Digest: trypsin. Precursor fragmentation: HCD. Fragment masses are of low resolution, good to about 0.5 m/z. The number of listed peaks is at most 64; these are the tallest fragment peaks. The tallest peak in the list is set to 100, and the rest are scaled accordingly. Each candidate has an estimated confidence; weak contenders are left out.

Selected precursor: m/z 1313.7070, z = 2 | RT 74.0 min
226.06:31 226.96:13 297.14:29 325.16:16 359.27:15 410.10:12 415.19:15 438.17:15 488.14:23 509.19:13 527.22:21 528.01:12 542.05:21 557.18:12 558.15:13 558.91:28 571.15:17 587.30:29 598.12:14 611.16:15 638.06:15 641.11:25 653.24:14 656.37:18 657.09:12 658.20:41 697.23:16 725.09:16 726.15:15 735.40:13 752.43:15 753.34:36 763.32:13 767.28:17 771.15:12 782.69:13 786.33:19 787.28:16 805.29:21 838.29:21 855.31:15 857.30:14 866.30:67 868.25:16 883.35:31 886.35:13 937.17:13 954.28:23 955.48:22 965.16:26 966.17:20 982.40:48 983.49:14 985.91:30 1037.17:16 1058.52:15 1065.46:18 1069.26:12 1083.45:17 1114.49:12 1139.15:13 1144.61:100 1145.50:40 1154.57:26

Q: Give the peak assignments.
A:
* 359.27 = y3+
* 488.14 = y4+
* 587.30 = y5+
* 658.20 = y6+
* 805.29 = y7+
* 1144.61 = y10+
* 985.91 = y19++
* 226.06 = b3+
* 325.16 = b4+
* 527.22 = b6+
* 656.37 = b7+
* 883.35 = b9+
* 982.40 = b10+
* 1083.45 = b11+
* 1154.57 = b12+
* 509.19 = b6-H2O+
* 866.30 = b9-NH3+
* 1065.46 = b11-H2O+
* 297.14 = a4+
* 855.31 = a9+
* 983.49 = b10+ M+1
* 1145.50 = y10+ M+1

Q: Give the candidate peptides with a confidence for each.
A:
#1 GPAVSDENLVTASGIAPLEFAVEVLK [confident, 99%]

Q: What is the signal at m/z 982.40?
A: The peak at m/z 982.40 is the ion b10+, which here means the first 10 residues (GPAVSDENLV), charge 1+.